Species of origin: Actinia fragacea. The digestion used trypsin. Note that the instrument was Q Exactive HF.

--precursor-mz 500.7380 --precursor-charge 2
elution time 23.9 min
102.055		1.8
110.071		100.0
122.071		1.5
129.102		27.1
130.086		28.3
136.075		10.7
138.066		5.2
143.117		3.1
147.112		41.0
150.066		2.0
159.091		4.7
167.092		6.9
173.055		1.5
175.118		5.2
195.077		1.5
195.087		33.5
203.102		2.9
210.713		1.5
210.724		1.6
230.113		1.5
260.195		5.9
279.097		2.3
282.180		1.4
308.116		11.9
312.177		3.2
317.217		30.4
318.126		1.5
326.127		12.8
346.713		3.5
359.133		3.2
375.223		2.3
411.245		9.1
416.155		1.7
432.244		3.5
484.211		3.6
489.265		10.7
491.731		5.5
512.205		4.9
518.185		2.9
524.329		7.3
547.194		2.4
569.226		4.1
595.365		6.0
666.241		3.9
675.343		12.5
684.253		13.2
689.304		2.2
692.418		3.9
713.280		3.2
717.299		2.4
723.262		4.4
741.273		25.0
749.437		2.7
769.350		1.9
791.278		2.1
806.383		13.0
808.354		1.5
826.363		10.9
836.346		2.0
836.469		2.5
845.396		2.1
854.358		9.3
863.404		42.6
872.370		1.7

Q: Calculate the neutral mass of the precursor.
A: Neutral mass = 2 × (m/z − 1.00728) = 999.461 Da.

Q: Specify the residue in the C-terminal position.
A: That is lysine (K).

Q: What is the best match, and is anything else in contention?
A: HGMWGDGLK - 99%

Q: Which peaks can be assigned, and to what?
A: imm(H) 110.071; y1-H2O 129.102; y1-NH3 130.086; y1 147.112; imm(W) 159.091; a2 167.092; int GD 173.055; b2 195.087; y2 260.195; b3-H2O 308.116; y3 317.217; int MW 318.126; b3 326.127; int WGD 359.133; int WGDG 416.155; y4 432.244; a4 484.211; y5 489.265; prec-H2O(2+) 491.731; b4 512.205; b5 569.226; b6-H2O 666.241; y6 675.343; b6 684.253; a7 713.280; b7-H2O 723.262; b7 741.273; y7 806.383; a8 826.363; b8-H2O 836.346; y8-H2O 845.396; b8 854.358; y8 863.404
Probably co-isolated: QEYDESGPAIVHR (3+), giving y1 175.118; y2 312.177; y3 411.245; y4 524.329; y5 595.365; y6 692.418; y7 749.437; y8 836.469